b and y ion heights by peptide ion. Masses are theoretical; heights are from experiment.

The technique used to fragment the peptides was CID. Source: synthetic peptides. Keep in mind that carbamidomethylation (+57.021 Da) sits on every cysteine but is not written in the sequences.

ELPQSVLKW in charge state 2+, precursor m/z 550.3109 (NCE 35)
205.0972 163 y1
243.1339 47 b2
273.1759 1 y4++
333.1921 191 y2
340.1867 4 b3
380.7213 1 y6++
429.2476 999 y7++
446.2762 207 y3
448.2660 28 b8++
468.2453 9 b4
485.7896 8 y8++
545.3446 2 y4
632.3766 81 y5
654.3457 48 b6
760.4352 15 y6
767.4298 85 b7
857.4880 203 y7
895.5247 165 b8
970.5720 1 y8

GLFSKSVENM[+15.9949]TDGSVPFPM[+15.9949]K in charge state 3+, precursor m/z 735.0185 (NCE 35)
267.1577 6 b5++
269.6383 3 y4++
294.1482 9 y2
318.1647 40 y5++
318.1812 40 b3
360.2080 19 b7++
391.2010 201 y3
405.2133 36 b4
411.2149 12 y7++
439.7257 10 y8++
497.2391 14 y9++
533.3082 51 b5
538.2694 35 y4
555.2684 41 b10++
605.7922 52 b11++
635.3221 999 y5
663.3057 125 b12++
678.3021 170 y12++
691.8165 87 b13++
719.4086 87 b7
784.8667 440 b15++
792.3577 28 y14++
821.4226 39 y7
833.3931 25 b16++
835.8737 13 y15++
848.4512 133 b8
878.4440 120 y8
906.9273 188 b17++
943.4371 34 y17++
955.4537 33 b18++
962.4942 24 b9
993.4710 98 y9
1016.9714 53 y18++
1073.5134 4 y19++
1094.5187 40 y10
1109.5295 21 b10
1210.5773 13 b11
1241.5541 8 y11
1325.6042 13 b12
1382.6256 5 b13
1568.7261 18 b15

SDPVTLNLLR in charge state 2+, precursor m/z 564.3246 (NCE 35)
175.1190 9 y1
203.0663 6 b2
288.2030 27 y2
300.1190 9 b3
365.2345 1 y6++
399.1874 38 b4
401.2871 13 y3
414.7687 1 y7++
463.2951 999 y8++
500.2351 30 b5
515.3300 52 y4
520.8086 5 y9++
613.3192 28 b6
628.4141 43 y5
727.3621 9 b7
729.4617 97 y6
828.5302 16 y7
840.4462 24 b8
925.5829 42 y8
953.5302 22 b9
1040.6099 1 y9

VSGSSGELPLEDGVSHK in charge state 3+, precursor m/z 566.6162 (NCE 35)
186.1055 2 y3++
187.1077 43 b2
244.1292 5 b3
264.1505 11 y5++
284.1717 4 y2
331.1612 17 b4
371.2037 11 y3
386.1852 5 y7++
418.1932 8 b5
442.7273 18 y8++
470.2722 31 y4
475.2147 11 b6
491.2536 50 y9++
527.2936 35 y5
604.2573 13 b7
612.3170 19 y11++
640.8277 128 y12++
642.3206 14 y6
684.3437 157 y13++
717.3414 34 b8
727.8597 82 y14++
756.3704 999 y15++
771.3632 8 y7
776.3679 7 b16++
799.8865 316 y16++
814.3941 3 b9
884.4472 4 y8
927.4782 3 b10
981.5000 29 y9
1056.5208 2 b11
1094.5841 6 y10
1171.5477 2 b12
1223.6266 1 y11
1228.5692 1 b13
1280.6481 1 y12